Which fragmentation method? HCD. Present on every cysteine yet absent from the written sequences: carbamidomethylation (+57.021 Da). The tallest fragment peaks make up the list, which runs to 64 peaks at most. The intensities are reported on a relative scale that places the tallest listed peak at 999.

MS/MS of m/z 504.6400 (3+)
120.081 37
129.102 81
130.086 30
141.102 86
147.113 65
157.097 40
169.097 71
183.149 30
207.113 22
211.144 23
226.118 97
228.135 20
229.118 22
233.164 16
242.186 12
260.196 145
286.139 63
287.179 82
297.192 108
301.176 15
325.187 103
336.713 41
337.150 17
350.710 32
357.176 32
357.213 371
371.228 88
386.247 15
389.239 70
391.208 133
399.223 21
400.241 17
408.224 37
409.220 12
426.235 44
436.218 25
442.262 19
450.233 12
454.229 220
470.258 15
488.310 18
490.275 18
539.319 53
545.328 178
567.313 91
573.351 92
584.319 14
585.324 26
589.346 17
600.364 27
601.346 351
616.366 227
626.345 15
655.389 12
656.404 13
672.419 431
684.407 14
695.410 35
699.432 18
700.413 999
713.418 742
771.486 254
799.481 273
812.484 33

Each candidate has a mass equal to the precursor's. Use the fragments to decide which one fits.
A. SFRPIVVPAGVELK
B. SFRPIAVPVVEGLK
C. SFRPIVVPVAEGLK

Answer: A

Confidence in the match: highly likely, 90%
Labelled peaks:
mz,ion
147.113,y1
260.196,y2
389.239,y3
488.310,y4
545.328,y5
616.366,y6
713.418,y7
357.213,y7^2+
812.484,y8
391.208,b3
601.346,b5
301.176,b5^2+
700.413,b6
350.710,b6^2+
799.481,b7
400.241,b7^2+
129.102,y1-H2O
130.086,y1-NH3
242.186,y2-H2O
371.228,y3-H2O
695.410,y7-H2O
584.319,b5-NH3
207.113,a2
573.351,a5
672.419,a6
771.486,a7
141.102,internal PA-CO
157.097,internal GV
169.097,internal PA
183.149,internal PI-CO
211.144,internal PI
226.118,internal PAG
228.135,internal AGV
229.118,internal VE
286.139,internal GVE
325.187,internal VPAG
357.176,internal AGVE
399.223,internal GVEL
454.229,internal PAGVE
567.313,internal PAGVEL
120.081,Imm-F